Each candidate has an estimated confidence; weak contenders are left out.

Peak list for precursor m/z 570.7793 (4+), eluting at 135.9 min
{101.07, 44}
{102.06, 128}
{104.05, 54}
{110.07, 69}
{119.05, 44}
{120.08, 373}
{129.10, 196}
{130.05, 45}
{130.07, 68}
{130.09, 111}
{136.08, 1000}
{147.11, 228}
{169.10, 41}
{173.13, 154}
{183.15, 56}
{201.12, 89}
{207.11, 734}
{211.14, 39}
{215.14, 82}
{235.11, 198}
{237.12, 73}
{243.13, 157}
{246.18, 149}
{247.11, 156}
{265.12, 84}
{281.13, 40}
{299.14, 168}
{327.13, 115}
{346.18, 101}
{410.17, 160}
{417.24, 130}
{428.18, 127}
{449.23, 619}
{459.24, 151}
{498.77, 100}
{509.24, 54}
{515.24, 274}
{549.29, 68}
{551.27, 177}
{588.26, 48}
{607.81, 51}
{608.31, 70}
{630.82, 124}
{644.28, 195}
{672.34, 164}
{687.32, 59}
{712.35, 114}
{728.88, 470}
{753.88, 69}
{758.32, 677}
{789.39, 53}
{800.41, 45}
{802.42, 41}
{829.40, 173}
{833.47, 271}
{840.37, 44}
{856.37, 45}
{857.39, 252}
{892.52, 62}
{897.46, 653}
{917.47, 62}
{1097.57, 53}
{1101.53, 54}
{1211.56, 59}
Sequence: RGWDENVYYTVPLVRHM[Oxidation]E
Match confidence: 99%
Modifications: oxidation on M17
Precursor mass error: +3.8 ppm
Share of listed intensity explained: 61%
Source protein: Protein NipSnap homolog 1 (NIPSNAP1, Q9BPW8)
Location: 254-271
Neutral mass: 2279.088 Da
Residues the ladder does not order: R1-D4, R15-E18
Ion assignments: [(588.26, "y4"), (687.32, "y5 +V"), (800.41, "y6 +L"), (897.46, "y7 +P"), (449.23, "y7++"), (498.77, "y8++ +V"), (1097.57, "y9 +T"), (549.29, "y9++"), (630.82, "y10++ +Y"), (712.35, "y11++ +Y"), (515.24, "b4"), (644.28, "b5 +E"), (758.32, "b6 +N"), (857.39, "b7 +V"), (130.05, "y1-H2O"), (833.47, "y7-CH4SO"), (417.24, "y7-CH4SO++"), (840.37, "b7-NH3"), (829.40, "a7"), (173.13, "internal TV-CO"), (183.15, "internal PL-CO"), (201.12, "internal TV"), (211.14, "internal PL"), (237.12, "internal YT-CO"), (247.11, "internal YT-H2O"), (265.12, "internal YT"), (299.14, "internal YY-CO"), (327.13, "internal YY"), (410.17, "internal YYT-H2O"), (428.18, "internal YYT"), (102.06, "Imm-E"), (104.05, "Imm-M"), (110.07, "Imm-H"), (136.08, "Imm-Y")]

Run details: Sample: Homo sapiens. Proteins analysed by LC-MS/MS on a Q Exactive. Sample details: method: Q Exactive, LC-MS/MS. Frag. method: HCD.